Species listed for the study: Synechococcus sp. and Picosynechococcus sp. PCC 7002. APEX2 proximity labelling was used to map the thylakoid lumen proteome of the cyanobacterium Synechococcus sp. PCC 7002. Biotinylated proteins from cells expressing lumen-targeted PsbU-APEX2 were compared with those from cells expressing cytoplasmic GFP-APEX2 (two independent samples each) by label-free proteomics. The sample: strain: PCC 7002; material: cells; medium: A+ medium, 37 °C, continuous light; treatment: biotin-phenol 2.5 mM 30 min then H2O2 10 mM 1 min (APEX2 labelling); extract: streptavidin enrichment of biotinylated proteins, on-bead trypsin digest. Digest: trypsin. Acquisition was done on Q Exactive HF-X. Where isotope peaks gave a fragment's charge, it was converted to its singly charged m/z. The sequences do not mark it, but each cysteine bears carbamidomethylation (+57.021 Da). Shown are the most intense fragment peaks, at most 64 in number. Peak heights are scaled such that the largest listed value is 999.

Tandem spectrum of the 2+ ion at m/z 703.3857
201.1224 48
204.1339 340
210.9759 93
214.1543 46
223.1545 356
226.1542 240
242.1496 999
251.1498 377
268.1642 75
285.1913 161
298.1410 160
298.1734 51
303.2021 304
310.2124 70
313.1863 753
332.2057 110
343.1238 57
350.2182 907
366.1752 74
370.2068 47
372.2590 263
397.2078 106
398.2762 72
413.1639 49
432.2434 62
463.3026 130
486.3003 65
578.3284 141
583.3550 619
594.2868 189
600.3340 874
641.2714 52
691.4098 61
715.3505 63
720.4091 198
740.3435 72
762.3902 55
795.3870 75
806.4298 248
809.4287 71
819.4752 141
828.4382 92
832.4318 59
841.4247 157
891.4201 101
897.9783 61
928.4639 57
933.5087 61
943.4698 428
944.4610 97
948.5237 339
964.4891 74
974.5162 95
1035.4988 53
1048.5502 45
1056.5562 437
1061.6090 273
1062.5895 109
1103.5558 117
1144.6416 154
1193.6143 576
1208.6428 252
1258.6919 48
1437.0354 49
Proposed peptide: VIHIDIDPAEVGK
Posterior probability: 99%
Monoisotopic mass: 1404.7613 Da; Precursor mass error: -3.2 ppm; Matched intensity: 42%; Cleavages seen: 9 of 12; Protein: Acetolactate synthase (ilvB, A0ABT6F0N6); Residues whose order the peaks leave open: V1-I2, P8-A9, G12-K13
Matched peaks: {"204.13": "y2", "285.19": "y3-H2O", "298.14": "int. PAE", "303.20": "y3", "332.21": "b3-H2O", "350.22": "b3", "366.18": "int. HID", "397.21": "int. IDPA", "413.16": "int. DPAE", "432.24": "y4", "463.30": "b4", "578.33": "b5", "600.33": "y6", "691.41": "b6", "806.43": "b7", "828.44": "y8", "943.47": "y9", "1056.56": "y10", "1193.61": "y11"}